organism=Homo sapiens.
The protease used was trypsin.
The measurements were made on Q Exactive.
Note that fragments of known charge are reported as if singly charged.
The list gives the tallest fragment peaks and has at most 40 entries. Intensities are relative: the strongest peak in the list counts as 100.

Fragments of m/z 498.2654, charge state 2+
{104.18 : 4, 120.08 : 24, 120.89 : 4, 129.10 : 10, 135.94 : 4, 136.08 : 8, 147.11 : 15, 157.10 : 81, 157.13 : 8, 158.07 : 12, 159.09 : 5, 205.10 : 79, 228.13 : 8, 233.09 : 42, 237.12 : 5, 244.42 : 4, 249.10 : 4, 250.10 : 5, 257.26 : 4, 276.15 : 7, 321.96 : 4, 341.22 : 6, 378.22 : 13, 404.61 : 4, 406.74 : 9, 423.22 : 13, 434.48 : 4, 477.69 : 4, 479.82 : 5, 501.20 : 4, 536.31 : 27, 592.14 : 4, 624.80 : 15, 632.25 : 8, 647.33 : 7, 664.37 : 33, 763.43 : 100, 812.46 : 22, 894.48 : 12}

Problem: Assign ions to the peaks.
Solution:
- 120.08: immonium F
- 129.10: y1-H2O
- 147.11: y1
- 205.10: a2
- 228.13: internal VQ
- 233.09: b2
- 276.15: y2
- 341.22: internal VQL
- 423.22: y3
- 536.31: y4
- 647.33: y5-NH3
- 664.37: y5
- 763.43: y6
- 894.48: y7

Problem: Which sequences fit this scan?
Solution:
- TMVQLFEK: very high, 99%